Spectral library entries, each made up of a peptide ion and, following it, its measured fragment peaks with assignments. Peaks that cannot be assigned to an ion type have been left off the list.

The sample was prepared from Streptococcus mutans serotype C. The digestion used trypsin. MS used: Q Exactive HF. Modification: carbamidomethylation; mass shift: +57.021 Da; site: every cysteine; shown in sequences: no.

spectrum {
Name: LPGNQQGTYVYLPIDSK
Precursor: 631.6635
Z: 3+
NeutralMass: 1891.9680
# mass/charge	Rel. Int.	Ion
136.075	100	Imm-Y
147.113	11	y1
155.081	9	PG internal
183.149	10	a2
234.144	13	y2
237.122	5	TY-CO internal
265.118	5	TY internal
268.164	13	b3
326.170	15	PID internal
349.172	18	y3
397.180	4	PGNQ internal
413.201	3	PIDS internal
462.256	5	y4
559.307	58	y5
672.390	15	y6
778.376	19	b8-H2O
796.393	5	b8
835.442	26	y7
934.510	3	y8
941.448	4	b9-H2O
959.446	11	b9
1058.517	5	b10
}
Confidence: 99%

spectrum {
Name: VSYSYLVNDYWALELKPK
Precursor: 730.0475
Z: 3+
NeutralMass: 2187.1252
# mass/charge	Rel. Int.	Ion
159.091	62	Imm-W
159.113	46	a2
185.164	39	LV-CO internal
187.107	38	b2
213.159	29	LV internal
223.108	100	SY-CO internal
226.154	12	y2-H2O
230.076	9	ND internal
242.185	15	LK internal
243.133	13	LE internal
244.165	94	y2
249.159	39	YL-CO internal
251.101	99	SY internal
277.153	37	YL internal
314.170	28	ALE internal
320.122	16	SYS-H2O internal
329.146	11	VND internal
332.159	16	b3-H2O
338.134	15	SYS internal
364.182	54	SYL internal
372.259	45	y3
393.140	14	NDY internal
427.253	10	ALEL internal
442.230	11	LVND internal
463.253	10	SYLV internal
485.342	35	y4
614.380	30	y5
727.467	33	y6
798.506	54	y7
984.591	57	y8
1147.643	36	y9
1262.657	36	y10
1376.719	90	y11
1475.778	55	y12
}
Confidence: 99%

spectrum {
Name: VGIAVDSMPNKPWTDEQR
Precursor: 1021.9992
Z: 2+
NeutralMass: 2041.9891
# mass/charge	Rel. Int.	Ion
175.120	5	y1
242.151	6	GIA internal
270.179	9	b3
303.178	7	y2
340.199	17	PNK internal
341.218	8	b4
432.220	18	y3
635.804	6	y10^2
931.424	58	y7
1270.617	100	y10
1488.677	17	y12
1603.703	27	y13
}
Confidence: 99%

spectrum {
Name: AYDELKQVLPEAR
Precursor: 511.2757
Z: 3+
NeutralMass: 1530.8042
# mass/charge	Rel. Int.	Ion
136.076	62	Imm-Y
158.093	3	y1-NH3
175.119	32	y1
207.113	39	a2
235.108	9	b2
236.629	8	y4^2
242.187	5	LK internal
245.077	10	DE internal
246.156	46	y2
298.140	9	PEA internal
358.161	6	DEL internal
375.197	7	y3
455.224	11	y4-NH3
472.251	100	y4
479.177	3	b4
585.336	15	y5
684.409	16	y6
812.466	23	y7
830.402	9	b7-H2O
848.414	21	b7
940.553	3	y8
947.487	13	b8
}
Confidence: 99%

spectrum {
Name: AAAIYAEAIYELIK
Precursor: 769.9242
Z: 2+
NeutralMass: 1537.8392
# mass/charge	Rel. Int.	Ion
115.087	16	a2
129.102	14	y1-H2O
130.086	7	y1-NH3
136.076	40	Imm-Y
143.081	54	b2
147.113	14	y1
157.133	30	AI-CO internal
185.128	8	AI internal
201.087	6	AE internal
207.114	5	YA-CO internal
214.118	100	b3
235.106	9	YA internal
243.135	5	EL internal
249.160	8	IY-CO internal
256.165	6	AAI internal
260.197	8	y2
272.124	8	AEA internal
277.154	6	IY internal
293.113	9	YE internal
299.207	28	a4
314.172	6	EAI internal
327.203	14	b4
348.192	10	AIY internal
364.150	7	YAE internal
373.280	10	y3
385.208	3	AEAI internal
406.198	18	IYE internal
435.188	14	YAEA internal
477.234	8	IYAE internal
502.321	10	y4
519.282	7	IYEL internal
665.386	22	y5
778.465	7	y6
849.505	16	y7
978.553	19	y8
1049.587	33	y9
1212.648	42	y10
1325.729	3	y11
}
Confidence: 99%